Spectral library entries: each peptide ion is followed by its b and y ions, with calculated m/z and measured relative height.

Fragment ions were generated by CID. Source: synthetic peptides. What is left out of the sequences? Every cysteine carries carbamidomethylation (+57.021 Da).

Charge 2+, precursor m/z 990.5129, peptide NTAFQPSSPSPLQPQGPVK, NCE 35
- 287.135, 3 "b3"
- 343.234, 1 "y3"
- 400.255, 6 "y4"
- 434.203, 10 "b4"
- 482.285, 1 "y9++"
- 528.314, 2 "y5"
- 562.262, 17 "b5"
- 574.327, 2 "y11++"
- 617.843, 1 "y12++"
- 625.367, 70 "y6"
- 659.315, 1 "b6"
- 661.359, 1 "y13++"
- 709.886, 18 "y14++"
- 746.347, 3 "b7"
- 753.425, 5 "y7"
- 773.915, 13 "y15++"
- 833.379, 11 "b8"
- 847.449, 11 "y16++"
- 866.509, 1 "y8"
- 882.968, 7 "y17++"
- 930.432, 1 "b9"
- 963.562, 16 "y9"
- 1017.464, 4 "b10"
- 1050.594, 2 "y10"
- 1114.516, 1 "b11"
- 1147.647, 44 "y11"
- 1227.600, 5 "b12"
- 1234.679, 12 "y12"
- 1321.711, 6 "y13"
- 1355.659, 35 "b13"
- 1418.764, 100 "y14"
- 1452.712, 1 "b14"
- 1546.822, 6 "y15"
- 1580.770, 3 "b15"
- 1637.792, 1 "b16"
- 1693.891, 1 "y16"
- 1764.928, 1 "y17"
- 1833.913, 1 "b18"

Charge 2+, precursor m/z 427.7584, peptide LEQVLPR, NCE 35
- 175.119, 2 "y1"
- 242.666, 1 "y4++"
- 243.134, 50 "b2"
- 272.172, 50 "y2"
- 306.695, 56 "y5++"
- 371.193, 37 "b3"
- 371.216, 37 "y6++"
- 385.256, 41 "y3"
- 470.261, 20 "b4"
- 484.324, 46 "y4"
- 583.345, 23 "b5"
- 612.383, 100 "y5"
- 680.398, 1 "b6"
- 741.425, 3 "y6"

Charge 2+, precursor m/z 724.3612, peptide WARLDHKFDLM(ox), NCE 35
- 258.124, 1 "b2"
- 279.137, 4 "y2"
- 335.167, 1 "y5++"
- 390.201, 1 "b6++"
- 394.164, 3 "y3"
- 414.225, 8 "b3"
- 454.248, 3 "b7++"
- 461.210, 1 "y7++"
- 527.309, 11 "b4"
- 527.783, 11 "b8++"
- 541.233, 8 "y4"
- 585.296, 10 "b9++"
- 595.803, 1 "y9++"
- 631.322, 7 "y10++"
- 641.838, 38 "b10++"
- 642.336, 100 "b5"
- 669.328, 5 "y5"
- 779.395, 7 "b6"
- 806.387, 39 "y6"
- 907.490, 11 "b7"
- 921.413, 6 "y7"
- 1034.498, 7 "y8"
- 1054.558, 5 "b8"
- 1169.585, 8 "b9"
- 1190.599, 1 "y9"
- 1261.636, 1 "y10"
- 1282.669, 4 "b10"

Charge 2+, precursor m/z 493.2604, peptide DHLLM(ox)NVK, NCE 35
- 147.113, 6 "y1"
- 240.134, 2 "b4++"
- 246.181, 10 "y2"
- 253.093, 63 "b2"
- 254.133, 6 "y4++"
- 313.652, 1 "b5++"
- 360.224, 7 "y3"
- 366.177, 56 "b3"
- 367.217, 12 "y6++"
- 370.673, 4 "b6++"
- 420.208, 7 "b7++"
- 435.747, 71 "y7++"
- 479.261, 16 "b4"
- 507.260, 21 "y4"
- 620.344, 100 "y5"
- 626.297, 8 "b5"
- 733.428, 93 "y6"
- 740.340, 6 "b6"
- 839.408, 18 "b7"
- 870.487, 1 "y7"

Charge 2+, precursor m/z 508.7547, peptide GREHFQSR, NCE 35
- 175.119, 23 "y1"
- 214.130, 7 "b2"
- 262.151, 10 "y2"
- 269.143, 2 "y4++"
- 314.154, 2 "b5++"
- 337.672, 14 "y5++"
- 343.172, 16 "b3"
- 378.183, 22 "b6++"
- 390.210, 22 "y3"
- 402.193, 12 "y6++"
- 421.699, 12 "b7++"
- 480.231, 100 "b4"
- 480.244, 100 "y7++"
- 537.278, 20 "y4"
- 627.300, 15 "b5"
- 674.337, 37 "y5"
- 755.358, 35 "b6"
- 803.379, 34 "y6"
- 842.390, 17 "b7"
- 959.481, 1 "y7"

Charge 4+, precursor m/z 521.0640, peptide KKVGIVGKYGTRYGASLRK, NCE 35
- 147.113, 1 "y1"
- 152.111, 1 "y2++"
- 176.129, 1 "b5+++"
- 207.147, 1 "b4++"
- 209.151, 1 "b6+++"
- 211.134, 1 "y6+++"
- 228.159, 2 "b7+++"
- 252.169, 1 "y4++"
- 257.197, 3 "b2"
- 270.857, 1 "b8+++"
- 303.214, 1 "y2"
- 313.223, 3 "b6++"
- 316.198, 1 "y6++"
- 325.211, 1 "b9+++"
- 344.218, 1 "b10+++"
- 351.205, 1 "y9+++"
- 356.266, 3 "b3"
- 370.212, 2 "y10+++"
- 397.730, 20 "y7++"
- 405.782, 22 "b8++"
- 413.287, 1 "b4"
- 416.298, 1 "y3"
- 424.567, 16 "y11+++"
- 429.935, 4 "b12+++"
- 467.265, 10 "y12+++"
- 475.780, 4 "y8++"
- 484.289, 4 "b13+++"
- 486.272, 28 "y13+++"
- 487.313, 13 "b9++"
- 503.296, 20 "b14+++"
- 503.330, 20 "y4"
- 515.824, 1 "b10++"
- 526.304, 7 "y9++"
- 526.371, 7 "b5"
- 526.975, 2 "b15+++"
- 554.815, 44 "y10++"
- 556.990, 3 "y15+++"
- 566.348, 39 "b11++"
- 574.367, 4 "y5"
- 575.997, 42 "y16+++"
- 593.681, 2 "b17+++"
- 625.440, 13 "b6"
- 636.346, 100 "y11++"
- 644.398, 5 "b12++"
- 645.714, 42 "b18+++"
- 682.461, 12 "b7"
- 700.394, 18 "y12++"
- 728.905, 56 "y13++"
- 754.441, 1 "b14++"
- 778.439, 18 "y14++"
- 789.959, 1 "b15++"
- 794.452, 4 "y7"
- 810.556, 5 "b8"
- 834.981, 2 "y15++"
- 863.492, 18 "y16++"
- 890.017, 1 "b17++"
- 913.026, 11 "y17++"
- 1030.641, 1 "b10"
- 1108.622, 1 "y10"

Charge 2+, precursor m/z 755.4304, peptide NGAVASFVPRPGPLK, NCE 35
- 243.109, 10 "b3"
- 260.197, 1 "y2"
- 342.177, 5 "b4"
- 357.250, 1 "y3"
- 413.214, 4 "b5"
- 414.271, 2 "y4"
- 432.277, 1 "y8++"
- 500.246, 2 "b6"
- 500.272, 2 "b10++"
- 511.324, 11 "y5"
- 548.799, 1 "b11++"
- 549.327, 6 "y10++"
- 577.309, 1 "b12++"
- 584.846, 21 "y11++"
- 634.380, 14 "y12++"
- 647.315, 8 "b7"
- 667.425, 7 "y6"
- 669.898, 8 "y13++"
- 682.378, 7 "b14++"
- 698.409, 14 "y14++"
- 746.383, 78 "b8"
- 764.478, 100 "y7"
- 843.436, 4 "b9"
- 863.546, 44 "y8"
- 999.537, 14 "b10"
- 1010.615, 30 "y9"
- 1096.590, 2 "b11"
- 1097.647, 44 "y10"
- 1153.611, 1 "b12"
- 1168.684, 49 "y11"
- 1250.664, 2 "b13"
- 1267.752, 13 "y12"
- 1338.789, 1 "y13"
- 1363.748, 3 "b14"
- 1395.811, 1 "y14"